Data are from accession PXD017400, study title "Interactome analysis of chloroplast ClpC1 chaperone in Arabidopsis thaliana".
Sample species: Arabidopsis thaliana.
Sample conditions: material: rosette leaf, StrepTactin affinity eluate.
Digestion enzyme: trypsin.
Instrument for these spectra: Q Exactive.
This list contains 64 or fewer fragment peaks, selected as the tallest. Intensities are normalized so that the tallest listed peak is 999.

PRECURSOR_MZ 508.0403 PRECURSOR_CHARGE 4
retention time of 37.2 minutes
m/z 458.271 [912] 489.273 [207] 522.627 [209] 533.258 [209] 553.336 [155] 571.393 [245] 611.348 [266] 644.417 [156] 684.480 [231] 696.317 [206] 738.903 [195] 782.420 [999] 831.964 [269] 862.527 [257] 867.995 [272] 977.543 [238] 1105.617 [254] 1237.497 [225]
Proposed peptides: {"VVPAVSEELKDAFLKDIR": "90%"}
Formula: C92H153N23O28
Calculated mass: 2028.1255 Da
Explained intensity: 50%
Bond coverage: 7 of 17
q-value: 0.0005
Precursor neutral mass: 2028.132 Da
Order not shown by the fragments: V1-A4, E7-L9, A12-F13, L14-R18
Fragment matches: 489.27 (y8^2+), 553.34 (b6), 644.42 (y5), 738.90 (y12^2+), 782.42 (y13^2+), 831.96 (y14^2+), 862.53 (y7), 977.54 (y8), 1105.62 (y9)